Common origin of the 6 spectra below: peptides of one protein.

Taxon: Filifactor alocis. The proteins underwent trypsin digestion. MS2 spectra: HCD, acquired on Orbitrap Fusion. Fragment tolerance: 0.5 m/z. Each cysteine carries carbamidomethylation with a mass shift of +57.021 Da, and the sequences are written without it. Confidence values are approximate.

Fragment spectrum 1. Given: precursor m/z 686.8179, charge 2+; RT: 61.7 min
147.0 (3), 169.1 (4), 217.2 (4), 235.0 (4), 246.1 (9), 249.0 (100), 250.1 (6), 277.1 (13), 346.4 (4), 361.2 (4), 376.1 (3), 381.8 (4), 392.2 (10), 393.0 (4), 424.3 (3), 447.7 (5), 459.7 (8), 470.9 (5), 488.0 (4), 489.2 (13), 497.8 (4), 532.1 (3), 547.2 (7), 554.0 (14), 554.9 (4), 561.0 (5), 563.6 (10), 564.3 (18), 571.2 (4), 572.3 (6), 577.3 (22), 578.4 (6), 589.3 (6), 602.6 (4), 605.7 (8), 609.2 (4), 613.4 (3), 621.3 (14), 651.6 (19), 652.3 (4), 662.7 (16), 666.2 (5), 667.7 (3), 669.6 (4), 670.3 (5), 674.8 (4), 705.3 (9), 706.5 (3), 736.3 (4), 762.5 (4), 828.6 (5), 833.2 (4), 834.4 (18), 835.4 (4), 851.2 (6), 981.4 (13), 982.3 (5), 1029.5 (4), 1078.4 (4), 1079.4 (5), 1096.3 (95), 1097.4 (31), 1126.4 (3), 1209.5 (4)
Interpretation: YIDFESEGADVK
Confidence in the match: 0.99
Peak assignments: 147.0 (y1 +K) | 246.1 (y2 +V) | 361.2 (y3 +D) | 489.2 (y5 +GA) | 705.3 (y7 +SE) | 834.4 (y8 +E) | 981.4 (y9 +F) | 1096.3 (y10 +D) | 1209.5 (y11 +I) | 605.7 (y11 2+) | 277.1 (b2 +YI) | 392.2 (b3 +D) | 1078.4 (y10-H2O) | 1079.4 (y10-NH3) | 249.0 (a2) | 393.0 (b3 M+1) | 835.4 (y8 M+1) | 982.3 (y9 M+1) | 1097.4 (y10 M+1)

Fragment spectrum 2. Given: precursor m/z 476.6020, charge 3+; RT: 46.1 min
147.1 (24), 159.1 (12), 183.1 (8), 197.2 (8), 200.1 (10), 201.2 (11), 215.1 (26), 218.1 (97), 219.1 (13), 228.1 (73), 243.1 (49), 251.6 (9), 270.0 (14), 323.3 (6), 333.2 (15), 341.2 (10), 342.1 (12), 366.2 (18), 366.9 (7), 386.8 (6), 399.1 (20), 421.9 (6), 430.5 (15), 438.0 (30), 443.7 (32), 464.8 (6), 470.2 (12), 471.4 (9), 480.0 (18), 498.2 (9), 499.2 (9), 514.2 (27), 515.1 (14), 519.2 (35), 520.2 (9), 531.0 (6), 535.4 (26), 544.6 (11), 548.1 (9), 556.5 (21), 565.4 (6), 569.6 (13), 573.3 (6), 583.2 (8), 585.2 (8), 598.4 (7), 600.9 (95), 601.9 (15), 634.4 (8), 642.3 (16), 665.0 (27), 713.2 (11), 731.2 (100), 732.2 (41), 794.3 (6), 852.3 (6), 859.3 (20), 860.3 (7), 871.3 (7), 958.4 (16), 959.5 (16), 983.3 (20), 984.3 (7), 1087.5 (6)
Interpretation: VKLEVKPDWDAK
Confidence in the match: 0.99
Peak assignments: 147.1 (y1 +K) | 218.1 (y2 +A) | 333.2 (y3 +D) | 519.2 (y4 +W) | 731.2 (y6 +PD) | 859.3 (y7 +K) | 430.5 (y7 2+) | 958.4 (y8 +V) | 480.0 (y8 2+) | 1087.5 (y9 +E) | 544.6 (y9 2+) | 600.9 (y10 2+ +L) | 665.0 (y11 2+ +K) | 443.7 (y11 3+) | 228.1 (b2 +VK) | 341.2 (b3 +L) | 470.2 (b4 +E) | 548.1 (b9 2+) | 713.2 (y6-H2O) | 535.4 (y9-H2O 2+) | 323.3 (b3-H2O) | 200.1 (y2-H2O or a2) | 366.2 (y6 2+ or b9 3+) | 159.1 (imm(W)) | 520.2 (y4 M+1) | 732.2 (y6 M+1) | 860.3 (y7 M+1)

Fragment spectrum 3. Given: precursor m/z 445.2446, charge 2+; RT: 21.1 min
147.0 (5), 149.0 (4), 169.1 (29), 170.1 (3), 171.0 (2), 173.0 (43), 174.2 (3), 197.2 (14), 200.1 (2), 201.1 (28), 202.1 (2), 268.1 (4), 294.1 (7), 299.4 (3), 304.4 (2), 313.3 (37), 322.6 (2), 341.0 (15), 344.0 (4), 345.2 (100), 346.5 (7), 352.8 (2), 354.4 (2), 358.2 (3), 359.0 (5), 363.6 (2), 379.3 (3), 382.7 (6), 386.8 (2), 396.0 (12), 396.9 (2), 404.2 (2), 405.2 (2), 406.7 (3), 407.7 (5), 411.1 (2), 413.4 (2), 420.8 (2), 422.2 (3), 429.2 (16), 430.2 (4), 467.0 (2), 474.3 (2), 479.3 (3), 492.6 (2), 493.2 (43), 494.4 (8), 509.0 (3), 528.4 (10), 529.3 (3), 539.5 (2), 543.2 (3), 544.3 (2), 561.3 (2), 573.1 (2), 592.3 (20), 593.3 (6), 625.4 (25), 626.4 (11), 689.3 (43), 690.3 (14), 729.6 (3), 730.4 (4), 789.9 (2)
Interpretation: VTPVAQM(+15.99)K
Confidence in the match: 0.99
Peak assignments: 147.0 (y1 +K) | 294.1 (y2 +M(+15.99)) | 422.2 (y3 +Q) | 493.2 (y4 +A) | 592.3 (y5 +V) | 689.3 (y6 +P) | 345.2 (y6 2+) | 396.0 (y7 2+ +T) | 201.1 (b2 +VT) | 404.2 (y3-H2O) | 173.0 (a2) | 494.4 (y4 M+1) | 593.3 (y5 M+1) | 690.3 (y6 M+1)

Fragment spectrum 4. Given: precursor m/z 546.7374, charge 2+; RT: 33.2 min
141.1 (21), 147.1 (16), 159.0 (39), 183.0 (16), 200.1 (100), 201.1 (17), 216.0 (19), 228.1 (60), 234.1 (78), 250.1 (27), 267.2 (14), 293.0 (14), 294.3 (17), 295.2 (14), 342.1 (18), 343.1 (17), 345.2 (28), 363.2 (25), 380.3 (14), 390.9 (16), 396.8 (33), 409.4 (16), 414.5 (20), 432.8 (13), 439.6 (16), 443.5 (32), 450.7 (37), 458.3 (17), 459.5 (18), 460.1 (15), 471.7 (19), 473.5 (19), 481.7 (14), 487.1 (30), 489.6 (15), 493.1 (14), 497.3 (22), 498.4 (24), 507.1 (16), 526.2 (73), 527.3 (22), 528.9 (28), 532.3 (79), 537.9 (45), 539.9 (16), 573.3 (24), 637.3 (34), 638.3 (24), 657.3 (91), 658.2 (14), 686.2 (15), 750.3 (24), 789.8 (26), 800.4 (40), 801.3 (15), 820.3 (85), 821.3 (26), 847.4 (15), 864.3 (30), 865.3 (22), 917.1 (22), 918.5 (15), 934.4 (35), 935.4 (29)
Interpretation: GTNYMYESK
Confidence in the match: 0.99
Peak assignments: 147.1 (y1 +K) | 234.1 (y2 +S) | 363.2 (y3 +E) | 526.2 (y4 +Y) | 657.3 (y5 +M) | 820.3 (y6 +Y) | 934.4 (y7 +N) | 159.0 (b2 +GT) | 141.1 (b2-H2O) | 537.9 (parent-H2O 2+) | 527.3 (y4 M+1) | 658.2 (y5 M+1) | 821.3 (y6 M+1)

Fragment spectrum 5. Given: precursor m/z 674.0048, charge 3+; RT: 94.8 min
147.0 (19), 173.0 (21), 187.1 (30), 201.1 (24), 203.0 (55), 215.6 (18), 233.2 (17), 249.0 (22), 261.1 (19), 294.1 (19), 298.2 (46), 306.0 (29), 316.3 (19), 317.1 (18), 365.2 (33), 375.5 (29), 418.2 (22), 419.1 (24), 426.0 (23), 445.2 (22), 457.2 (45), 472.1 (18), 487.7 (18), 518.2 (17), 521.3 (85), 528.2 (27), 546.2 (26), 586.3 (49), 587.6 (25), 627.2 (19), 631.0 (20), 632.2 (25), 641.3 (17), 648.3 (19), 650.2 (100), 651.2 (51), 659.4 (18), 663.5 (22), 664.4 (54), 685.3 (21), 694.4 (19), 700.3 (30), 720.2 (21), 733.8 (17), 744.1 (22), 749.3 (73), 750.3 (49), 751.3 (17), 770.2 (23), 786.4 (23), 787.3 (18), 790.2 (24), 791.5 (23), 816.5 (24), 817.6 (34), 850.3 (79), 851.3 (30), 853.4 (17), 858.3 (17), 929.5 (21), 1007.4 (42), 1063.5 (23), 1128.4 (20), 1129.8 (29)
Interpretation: TTIFTLGSADYTVEGVAM(+15.99)K
Confidence in the match: 0.99
Peak assignments: 147.0 (y1 +K) | 294.1 (y2 +M(+15.99)) | 365.2 (y3 +A) | 521.3 (y5 +GV) | 261.1 (y5 2+) | 650.2 (y6 +E) | 749.3 (y7 +V) | 850.3 (y8 +T) | 1128.4 (y10 +DY) | 853.4 (y16 2+) | 203.0 (b2 +TT) | 1007.4 (b10) | 586.3 (b11 2+ +Y) | 632.2 (y6-H2O) | 445.2 (b4-H2O) | 659.4 (b6-H2O) | 627.2 (b12-H2O 2+) | 651.2 (y6 M+1) | 851.3 (y8 M+1)

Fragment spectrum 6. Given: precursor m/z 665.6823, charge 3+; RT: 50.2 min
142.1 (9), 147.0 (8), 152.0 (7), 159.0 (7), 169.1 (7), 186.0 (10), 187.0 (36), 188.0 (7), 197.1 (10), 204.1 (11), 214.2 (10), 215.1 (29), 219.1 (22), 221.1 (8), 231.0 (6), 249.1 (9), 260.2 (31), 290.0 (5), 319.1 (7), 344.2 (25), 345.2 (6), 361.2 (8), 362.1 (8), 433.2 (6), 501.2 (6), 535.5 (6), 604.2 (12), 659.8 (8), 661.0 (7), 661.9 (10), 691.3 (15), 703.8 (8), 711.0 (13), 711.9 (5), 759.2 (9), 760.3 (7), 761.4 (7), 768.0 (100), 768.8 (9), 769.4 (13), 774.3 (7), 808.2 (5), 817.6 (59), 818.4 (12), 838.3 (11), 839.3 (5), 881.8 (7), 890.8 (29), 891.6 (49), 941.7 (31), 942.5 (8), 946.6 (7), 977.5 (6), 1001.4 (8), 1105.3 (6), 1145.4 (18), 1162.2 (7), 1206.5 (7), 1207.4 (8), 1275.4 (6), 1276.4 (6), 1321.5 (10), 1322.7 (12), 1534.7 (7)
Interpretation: LTFVNVDTEETKKDDIK
Confidence in the match: 0.99
Peak assignments: 147.0 (y1 +K) | 260.2 (y2 +I) | 1206.5 (y10) | 604.2 (y10 2+) | 1321.5 (y11 +D) | 711.0 (y12 2+ +V) | 1534.7 (y13 +N) | 768.0 (y13 2+) | 817.6 (y14 2+ +V) | 941.7 (y16 2+ +TF) | 215.1 (b2 +LT) | 197.1 (b2-H2O) | 344.2 (b3-H2O) | 501.2 (b9-H2O 2+) | 187.0 (a2) | 759.2 (y13-H2O 2+ or y13-NH3 2+) | 659.8 (parent-H2O 3+)

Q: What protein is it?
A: Copper amine oxidase domain protein (HMPREF0389_01225, D6GSY8).

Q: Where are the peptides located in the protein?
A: YIDFESEGADVK (337-348), VKLEVKPDWDAK (381-392), VTPVAQMK (414-421), LTFVNVDTEETKKDDIK (530-546), GTNYMYESK (548-556), TTIFTLGSADYTVEGVAMK (582-600).

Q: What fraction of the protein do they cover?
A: In residues: 77 of 732, or 11%.